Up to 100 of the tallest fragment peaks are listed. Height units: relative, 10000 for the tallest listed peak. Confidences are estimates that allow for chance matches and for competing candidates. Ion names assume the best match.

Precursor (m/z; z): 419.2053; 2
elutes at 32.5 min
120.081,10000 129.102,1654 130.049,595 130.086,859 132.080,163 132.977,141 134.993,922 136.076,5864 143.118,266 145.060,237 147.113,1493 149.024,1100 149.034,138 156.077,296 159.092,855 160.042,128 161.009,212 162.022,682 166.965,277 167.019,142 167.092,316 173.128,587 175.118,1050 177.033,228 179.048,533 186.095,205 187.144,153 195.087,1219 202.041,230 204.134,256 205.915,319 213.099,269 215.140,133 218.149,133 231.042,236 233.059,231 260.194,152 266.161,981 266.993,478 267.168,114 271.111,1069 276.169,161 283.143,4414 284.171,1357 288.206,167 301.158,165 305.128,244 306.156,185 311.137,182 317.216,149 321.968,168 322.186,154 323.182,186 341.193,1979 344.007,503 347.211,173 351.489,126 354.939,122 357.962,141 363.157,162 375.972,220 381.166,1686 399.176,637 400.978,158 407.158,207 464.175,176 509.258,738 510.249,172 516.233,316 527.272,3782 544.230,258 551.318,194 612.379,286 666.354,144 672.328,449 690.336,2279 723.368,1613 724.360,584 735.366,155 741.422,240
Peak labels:
* 147.113 = y1 +K
* 284.171 = y2 +H
* 341.193 = y3 +G
* 527.272 = y4 +W
* 690.336 = y5 +Y
* 311.137 = b2 +FY
* 129.102 = y1-H2O
* 130.086 = y1-NH3
* 266.161 = y2-H2O
* 323.182 = y3-H2O
* 509.258 = y4-H2O
* 510.249 = y4-NH3
* 283.143 = a2
* 167.092 = internal-GH-CO
* 195.087 = internal-GH
* 381.166 = internal-WGH
* 544.230 = internal-YWGH
* 120.081 = Imm-F
* 136.076 = Imm-Y
* 159.092 = Imm-W
Proposed peptides:
- FYWGHK 99%
PTMs: none; Formula: C43H52N10O8; Theoretical neutral mass: 836.3970 Da; Precursor mass error: -1.1 ppm; Share of listed intensity explained: 67%; Cleavages seen: 5 of 5

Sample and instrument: The sample derives from Homo sapiens. Sample details: strain: HEK293; material: cells; method: affinity purification LC-MS/MS, Q Exactive. Cleavage enzyme: trypsin. The fragments were produced by HCD.